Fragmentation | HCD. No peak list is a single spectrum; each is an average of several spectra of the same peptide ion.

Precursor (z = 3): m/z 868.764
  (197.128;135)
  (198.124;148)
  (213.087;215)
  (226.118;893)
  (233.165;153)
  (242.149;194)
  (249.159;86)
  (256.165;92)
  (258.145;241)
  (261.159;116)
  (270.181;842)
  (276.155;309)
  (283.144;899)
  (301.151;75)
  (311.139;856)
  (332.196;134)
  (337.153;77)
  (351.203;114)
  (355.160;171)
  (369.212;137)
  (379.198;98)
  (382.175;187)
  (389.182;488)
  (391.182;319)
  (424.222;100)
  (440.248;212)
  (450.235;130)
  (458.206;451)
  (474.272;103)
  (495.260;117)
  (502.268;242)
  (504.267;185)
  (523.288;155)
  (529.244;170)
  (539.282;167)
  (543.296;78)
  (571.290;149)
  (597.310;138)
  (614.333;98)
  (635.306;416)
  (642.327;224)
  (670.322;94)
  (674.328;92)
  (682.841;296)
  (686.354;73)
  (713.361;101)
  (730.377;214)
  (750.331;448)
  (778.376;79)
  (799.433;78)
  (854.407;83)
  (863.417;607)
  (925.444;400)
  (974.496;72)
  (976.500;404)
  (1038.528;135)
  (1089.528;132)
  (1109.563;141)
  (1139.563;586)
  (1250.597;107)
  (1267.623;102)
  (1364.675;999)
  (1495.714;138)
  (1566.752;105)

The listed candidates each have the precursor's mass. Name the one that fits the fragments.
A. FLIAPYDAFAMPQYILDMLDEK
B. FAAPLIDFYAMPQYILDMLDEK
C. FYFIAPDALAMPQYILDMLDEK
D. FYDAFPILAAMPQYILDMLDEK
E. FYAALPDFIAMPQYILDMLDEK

(C)
b and y ions matched: 16 for A, 15 for B, 21 for C, 17 for D and 19 for E.

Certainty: high, 99%
Annotated peaks:
276.155: y2+
391.182: y3+
504.267: y4+
635.306: y5+
750.331: y6+
863.417: y7+
976.500: y8+
1139.563: y9+
1267.623: y10+
1364.675: y11+
682.841: y11++
1495.714: y12+
1566.752: y13+
311.139: b2+
458.206: b3+
571.290: b4+
642.327: b5+
854.407: b7+
925.444: b8+
1038.528: b9+
1109.563: b10+
258.145: y2-H2O+
1250.597: y10-NH3+
674.328: y11-NH3++
283.144: a2+
543.296: a4+
614.333: a5+
198.124: PQ-CO internal
213.087: PD internal
226.118: PQ internal
233.165: FI-CO internal
256.165: ALA internal
261.159: FI internal
332.196: FIA internal
355.160: APDA internal
389.182: PQY internal
424.222: YFI internal
495.260: YFIA internal
502.268: PQYI internal
730.377: PQYILD internal